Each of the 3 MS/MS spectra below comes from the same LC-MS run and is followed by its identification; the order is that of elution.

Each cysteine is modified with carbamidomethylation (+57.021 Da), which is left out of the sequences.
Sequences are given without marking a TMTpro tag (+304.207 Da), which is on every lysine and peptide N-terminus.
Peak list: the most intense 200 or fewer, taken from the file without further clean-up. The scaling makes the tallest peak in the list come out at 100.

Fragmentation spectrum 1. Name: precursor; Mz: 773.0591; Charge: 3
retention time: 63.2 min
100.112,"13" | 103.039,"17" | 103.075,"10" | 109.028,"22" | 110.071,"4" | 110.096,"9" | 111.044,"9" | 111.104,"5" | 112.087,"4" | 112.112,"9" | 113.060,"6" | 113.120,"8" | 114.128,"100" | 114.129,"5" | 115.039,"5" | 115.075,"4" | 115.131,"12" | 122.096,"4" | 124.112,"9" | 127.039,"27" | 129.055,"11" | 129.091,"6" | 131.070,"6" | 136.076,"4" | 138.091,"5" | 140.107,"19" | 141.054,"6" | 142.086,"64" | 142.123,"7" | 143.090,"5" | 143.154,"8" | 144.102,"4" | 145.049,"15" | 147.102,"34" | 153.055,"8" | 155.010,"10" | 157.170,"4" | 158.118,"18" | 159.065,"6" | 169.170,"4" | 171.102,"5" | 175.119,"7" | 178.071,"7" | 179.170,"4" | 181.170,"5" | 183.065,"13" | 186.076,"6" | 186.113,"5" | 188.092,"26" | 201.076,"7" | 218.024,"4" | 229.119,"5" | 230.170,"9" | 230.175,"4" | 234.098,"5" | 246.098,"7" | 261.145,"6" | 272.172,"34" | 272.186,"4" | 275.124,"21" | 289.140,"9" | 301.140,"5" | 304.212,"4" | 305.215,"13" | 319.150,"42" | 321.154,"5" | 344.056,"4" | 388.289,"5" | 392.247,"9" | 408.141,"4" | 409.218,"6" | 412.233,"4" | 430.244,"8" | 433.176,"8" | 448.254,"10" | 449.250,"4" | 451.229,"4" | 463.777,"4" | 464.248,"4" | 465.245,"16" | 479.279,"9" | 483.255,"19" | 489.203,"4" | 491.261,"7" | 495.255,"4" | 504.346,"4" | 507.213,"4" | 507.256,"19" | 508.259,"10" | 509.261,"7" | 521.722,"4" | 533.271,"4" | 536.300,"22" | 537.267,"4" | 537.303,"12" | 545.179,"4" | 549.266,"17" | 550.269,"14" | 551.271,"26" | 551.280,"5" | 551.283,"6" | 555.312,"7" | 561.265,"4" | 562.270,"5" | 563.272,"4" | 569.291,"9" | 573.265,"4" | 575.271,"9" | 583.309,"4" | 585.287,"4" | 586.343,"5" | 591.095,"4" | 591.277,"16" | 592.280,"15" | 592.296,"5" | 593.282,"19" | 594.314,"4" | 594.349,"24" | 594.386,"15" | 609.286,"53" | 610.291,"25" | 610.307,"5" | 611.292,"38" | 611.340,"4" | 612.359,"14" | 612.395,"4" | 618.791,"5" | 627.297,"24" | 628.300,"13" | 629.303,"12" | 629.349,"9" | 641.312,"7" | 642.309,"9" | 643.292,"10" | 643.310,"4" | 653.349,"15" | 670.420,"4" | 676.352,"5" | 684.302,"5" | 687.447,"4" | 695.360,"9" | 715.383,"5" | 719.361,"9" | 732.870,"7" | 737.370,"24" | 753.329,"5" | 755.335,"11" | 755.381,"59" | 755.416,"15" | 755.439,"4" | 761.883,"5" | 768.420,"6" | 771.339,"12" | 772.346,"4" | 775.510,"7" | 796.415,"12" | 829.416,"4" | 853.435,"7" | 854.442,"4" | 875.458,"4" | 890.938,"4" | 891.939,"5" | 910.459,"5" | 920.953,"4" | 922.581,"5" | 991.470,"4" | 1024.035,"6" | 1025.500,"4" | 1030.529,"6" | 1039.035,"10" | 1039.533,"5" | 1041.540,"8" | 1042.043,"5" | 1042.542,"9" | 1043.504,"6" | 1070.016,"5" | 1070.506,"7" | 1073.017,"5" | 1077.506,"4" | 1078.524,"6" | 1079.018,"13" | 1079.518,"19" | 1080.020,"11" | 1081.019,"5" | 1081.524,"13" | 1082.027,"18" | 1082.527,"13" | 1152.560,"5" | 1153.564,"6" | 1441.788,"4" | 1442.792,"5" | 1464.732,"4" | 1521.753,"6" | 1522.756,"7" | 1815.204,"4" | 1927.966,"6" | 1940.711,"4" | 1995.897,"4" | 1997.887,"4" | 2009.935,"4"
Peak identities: 175.119 is y1 | 272.172 is y2 | 775.510 is y4 | 922.581 is y5 | 583.309 is y6++ | 1464.732 is y10 | 732.870 is y10++ | 1521.753 is y11 | 392.247 is b1 | 479.279 is b2 | 536.300 is b3 | 796.415 is b5 | 853.435 is b6 | 910.459 is b7 | 1152.560 is b10 | 687.447 is y3-NH3 | 768.420 is a5 | 112.087 is immonium R-NH3 | 136.076 is immonium Y | 305.215 is cleaved tag | 537.303 is b3 isotope | 854.442 is b6 isotope | 1153.564 is b10 isotope | 1522.756 is y11 isotope
Call: SSGPYGGGGQY(ph)FAKPR 90%

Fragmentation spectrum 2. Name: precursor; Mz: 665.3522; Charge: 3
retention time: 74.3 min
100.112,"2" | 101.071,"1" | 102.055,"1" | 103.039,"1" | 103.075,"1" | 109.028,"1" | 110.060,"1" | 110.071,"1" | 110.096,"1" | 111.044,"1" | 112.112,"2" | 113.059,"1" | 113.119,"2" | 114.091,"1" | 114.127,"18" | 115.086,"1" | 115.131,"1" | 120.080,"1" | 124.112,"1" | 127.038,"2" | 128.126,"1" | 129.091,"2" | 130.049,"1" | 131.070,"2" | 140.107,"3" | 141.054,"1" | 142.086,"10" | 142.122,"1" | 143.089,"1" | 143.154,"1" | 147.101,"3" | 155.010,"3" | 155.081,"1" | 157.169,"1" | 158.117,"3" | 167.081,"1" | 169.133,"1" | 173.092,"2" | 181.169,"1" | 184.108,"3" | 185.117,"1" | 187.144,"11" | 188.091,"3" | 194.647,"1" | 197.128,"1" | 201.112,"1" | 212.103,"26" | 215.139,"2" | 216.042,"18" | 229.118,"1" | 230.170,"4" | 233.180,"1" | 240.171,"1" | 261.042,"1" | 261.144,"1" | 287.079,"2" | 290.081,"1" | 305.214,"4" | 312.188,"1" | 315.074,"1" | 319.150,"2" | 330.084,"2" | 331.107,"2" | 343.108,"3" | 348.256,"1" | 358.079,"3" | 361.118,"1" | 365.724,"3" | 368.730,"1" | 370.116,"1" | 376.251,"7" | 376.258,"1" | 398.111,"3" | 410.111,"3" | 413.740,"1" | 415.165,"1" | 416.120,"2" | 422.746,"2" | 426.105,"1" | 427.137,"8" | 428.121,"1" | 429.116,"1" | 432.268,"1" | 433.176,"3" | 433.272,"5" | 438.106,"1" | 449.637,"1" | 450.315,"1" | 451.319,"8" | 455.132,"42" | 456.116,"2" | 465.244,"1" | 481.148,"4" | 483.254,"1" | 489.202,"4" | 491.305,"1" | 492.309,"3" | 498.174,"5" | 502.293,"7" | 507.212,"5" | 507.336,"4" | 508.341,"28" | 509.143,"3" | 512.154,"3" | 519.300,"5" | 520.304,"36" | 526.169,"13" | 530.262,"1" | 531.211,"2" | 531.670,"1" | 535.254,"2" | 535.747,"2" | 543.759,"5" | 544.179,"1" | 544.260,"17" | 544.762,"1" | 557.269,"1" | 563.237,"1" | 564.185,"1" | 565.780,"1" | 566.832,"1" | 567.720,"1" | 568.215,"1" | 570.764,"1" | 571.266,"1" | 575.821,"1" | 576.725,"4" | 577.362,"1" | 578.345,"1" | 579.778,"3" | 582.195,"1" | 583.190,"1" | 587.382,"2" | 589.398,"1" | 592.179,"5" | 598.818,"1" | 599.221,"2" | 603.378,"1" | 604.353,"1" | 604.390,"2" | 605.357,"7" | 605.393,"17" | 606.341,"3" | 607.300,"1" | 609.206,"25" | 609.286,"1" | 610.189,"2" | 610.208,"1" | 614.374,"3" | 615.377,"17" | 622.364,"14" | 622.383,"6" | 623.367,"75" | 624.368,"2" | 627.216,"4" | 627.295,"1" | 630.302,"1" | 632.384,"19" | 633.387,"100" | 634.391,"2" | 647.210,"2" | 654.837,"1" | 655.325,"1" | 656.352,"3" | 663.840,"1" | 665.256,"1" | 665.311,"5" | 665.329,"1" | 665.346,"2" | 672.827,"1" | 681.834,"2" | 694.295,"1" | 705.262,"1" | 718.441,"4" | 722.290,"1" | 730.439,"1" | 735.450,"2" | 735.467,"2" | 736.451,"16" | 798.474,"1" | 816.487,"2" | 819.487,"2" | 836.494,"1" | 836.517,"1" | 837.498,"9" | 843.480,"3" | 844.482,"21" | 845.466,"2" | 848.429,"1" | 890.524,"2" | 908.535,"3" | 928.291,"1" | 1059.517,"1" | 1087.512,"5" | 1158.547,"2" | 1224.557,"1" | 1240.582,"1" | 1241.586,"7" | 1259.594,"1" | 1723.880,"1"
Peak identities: 451.319 is y1 | 508.341 is y2 | 622.383 is y3 | 735.467 is y4 | 836.517 is y5 | 376.251 is b1 | 433.272 is b2 | 520.304 is b3 | 633.387 is b4 | 730.439 is b5 | 844.482 is b6 | 1087.512 is b7 | 1158.547 is b8 | 1259.594 is b9 | 605.357 is y3-NH3 | 718.441 is y4-NH3 | 819.487 is y5-NH3 | 890.524 is y6-NH3 | 672.827 is y9-NH3++ | 502.293 is b3-H2O | 615.377 is b4-H2O | 1241.586 is b9-H2O | 348.256 is a1 | 492.309 is a3 | 605.393 is a4 | 816.487 is a6 | 1059.517 is a7 | 398.111 is internal Y(ph)AT-H2O | 416.120 is internal Y(ph)AT | 429.116 is internal NY(ph)A | 455.132 is internal PNY(ph) | 526.169 is internal PNY(ph)A | 568.215 is internal LPNY(ph) | 627.216 is internal PNY(ph)AT | 216.042 is immonium Y(ph) | 305.214 is cleaved tag | 128.126 is reporter ion | 634.391 is b4 isotope
Call: AGSLPNY(ph)ATINGK 90%

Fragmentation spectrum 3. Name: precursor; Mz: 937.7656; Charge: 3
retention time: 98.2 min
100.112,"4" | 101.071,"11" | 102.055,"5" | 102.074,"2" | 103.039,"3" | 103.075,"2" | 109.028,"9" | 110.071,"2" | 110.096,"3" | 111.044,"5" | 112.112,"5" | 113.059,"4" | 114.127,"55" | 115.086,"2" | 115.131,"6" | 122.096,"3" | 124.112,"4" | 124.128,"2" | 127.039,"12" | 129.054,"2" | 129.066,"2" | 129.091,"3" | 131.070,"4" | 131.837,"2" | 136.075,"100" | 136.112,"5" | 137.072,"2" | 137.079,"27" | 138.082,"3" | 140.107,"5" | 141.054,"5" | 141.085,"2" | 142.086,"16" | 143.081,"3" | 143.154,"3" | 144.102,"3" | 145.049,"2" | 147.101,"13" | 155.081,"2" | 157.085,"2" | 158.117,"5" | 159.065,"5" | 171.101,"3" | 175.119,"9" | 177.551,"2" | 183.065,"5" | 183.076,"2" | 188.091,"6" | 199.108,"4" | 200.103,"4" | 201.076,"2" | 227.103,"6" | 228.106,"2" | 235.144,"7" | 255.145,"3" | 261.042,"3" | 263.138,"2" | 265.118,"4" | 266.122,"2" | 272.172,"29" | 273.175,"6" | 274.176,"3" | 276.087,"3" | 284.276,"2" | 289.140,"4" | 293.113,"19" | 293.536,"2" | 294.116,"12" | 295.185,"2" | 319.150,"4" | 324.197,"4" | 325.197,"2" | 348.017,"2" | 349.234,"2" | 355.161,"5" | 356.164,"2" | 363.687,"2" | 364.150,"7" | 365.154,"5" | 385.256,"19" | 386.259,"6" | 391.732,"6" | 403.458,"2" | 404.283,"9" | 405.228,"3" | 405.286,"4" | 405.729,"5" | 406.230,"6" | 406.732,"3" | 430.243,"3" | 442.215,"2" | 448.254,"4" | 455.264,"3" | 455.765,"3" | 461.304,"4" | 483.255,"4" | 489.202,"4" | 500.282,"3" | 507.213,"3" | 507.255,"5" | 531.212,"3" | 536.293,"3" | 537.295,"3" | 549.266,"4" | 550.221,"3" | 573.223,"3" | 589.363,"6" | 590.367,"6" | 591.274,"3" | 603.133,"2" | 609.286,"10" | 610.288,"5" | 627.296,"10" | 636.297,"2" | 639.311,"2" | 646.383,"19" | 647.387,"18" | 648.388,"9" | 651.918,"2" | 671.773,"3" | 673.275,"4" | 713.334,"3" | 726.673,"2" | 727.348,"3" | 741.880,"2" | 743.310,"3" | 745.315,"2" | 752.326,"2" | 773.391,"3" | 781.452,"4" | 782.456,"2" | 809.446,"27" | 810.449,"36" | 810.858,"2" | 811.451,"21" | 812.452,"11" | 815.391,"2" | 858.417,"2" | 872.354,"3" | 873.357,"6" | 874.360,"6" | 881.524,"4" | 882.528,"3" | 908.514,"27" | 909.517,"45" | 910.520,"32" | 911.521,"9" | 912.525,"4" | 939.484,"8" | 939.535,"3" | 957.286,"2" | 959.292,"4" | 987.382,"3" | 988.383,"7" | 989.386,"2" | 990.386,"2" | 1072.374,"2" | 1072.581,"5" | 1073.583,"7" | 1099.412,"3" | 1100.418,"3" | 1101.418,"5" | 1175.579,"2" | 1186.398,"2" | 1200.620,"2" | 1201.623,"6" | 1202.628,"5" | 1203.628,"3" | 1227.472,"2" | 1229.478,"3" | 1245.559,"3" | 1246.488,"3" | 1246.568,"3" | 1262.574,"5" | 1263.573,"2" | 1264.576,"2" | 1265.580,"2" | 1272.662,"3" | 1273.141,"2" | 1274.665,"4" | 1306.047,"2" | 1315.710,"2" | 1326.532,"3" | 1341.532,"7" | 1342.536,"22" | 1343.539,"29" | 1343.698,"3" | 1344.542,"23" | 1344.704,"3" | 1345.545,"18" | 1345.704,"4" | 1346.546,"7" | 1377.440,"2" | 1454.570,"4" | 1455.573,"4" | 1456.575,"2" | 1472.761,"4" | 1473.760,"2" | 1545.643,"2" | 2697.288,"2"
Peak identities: 175.119 is y1 | 272.172 is y2 | 385.256 is y3 | 500.282 is y4 | 743.310 is y5 | 872.354 is y6 | 987.382 is y7 | 1341.532 is y10 | 404.283 is b1 | 461.304 is b2 | 589.363 is b3 | 646.383 is b4 | 809.446 is b5 | 908.514 is b6 | 1200.620 is b8 | 255.145 is y2-NH3 | 483.255 is y4-NH3 | 781.452 is a5 | 355.161 is internal QPE | 364.150 is internal YEA | 603.133 is internal DEY(ph)D | 101.071 is immonium Q | 102.055 is immonium E | 136.075 is immonium Y | 102.074 is immonium Q isotope | 137.079 is immonium Y isotope | 138.082 is immonium Y 2nd isotope | 273.175 is y2 isotope | 274.176 is y2 2nd isotope | 356.164 is internal QPE isotope | 386.259 is y3 isotope | 405.286 is b1 isotope | 782.456 is a5 isotope
Call: VGQGYVYEAAQPEQDEY(ph)DIPR 99%

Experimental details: Species: Homo sapiens. The sample: strain: SW1990; material: pancreatic cancer cells. The proteins underwent trypsin digestion. Fragmentation: HCD; instrument: Orbitrap Exploris 480.